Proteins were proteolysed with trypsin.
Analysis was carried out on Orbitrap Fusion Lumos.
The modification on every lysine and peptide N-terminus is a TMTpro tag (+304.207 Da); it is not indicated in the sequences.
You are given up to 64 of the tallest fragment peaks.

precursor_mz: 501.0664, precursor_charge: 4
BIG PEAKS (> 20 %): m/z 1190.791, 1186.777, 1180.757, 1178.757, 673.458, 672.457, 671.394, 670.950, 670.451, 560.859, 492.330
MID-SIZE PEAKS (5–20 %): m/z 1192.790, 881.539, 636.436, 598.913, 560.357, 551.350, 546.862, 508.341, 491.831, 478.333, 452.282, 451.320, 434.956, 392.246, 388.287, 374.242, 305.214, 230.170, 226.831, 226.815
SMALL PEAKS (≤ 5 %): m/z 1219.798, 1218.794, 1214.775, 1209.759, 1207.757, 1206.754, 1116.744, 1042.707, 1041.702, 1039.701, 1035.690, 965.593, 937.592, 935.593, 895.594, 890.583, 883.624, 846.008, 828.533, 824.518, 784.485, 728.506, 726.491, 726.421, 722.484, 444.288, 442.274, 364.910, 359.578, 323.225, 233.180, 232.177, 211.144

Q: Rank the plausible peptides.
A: FVKHPIYGK (0.99)

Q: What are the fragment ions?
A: 492.33: b3(2+) | 560.86: b4(2+) | 508.34: y2 | 451.32: y1 | 374.24: b4(3+) | 305.21: cleaved tag | 452.28: b1 | 881.54: y5 | 551.35: b2 | 784.49: y4 | 444.29: b6(3+)

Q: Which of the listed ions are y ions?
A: y1, y2, y4 and y5.

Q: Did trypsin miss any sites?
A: Missed cleavages: 1; C-terminal to K3.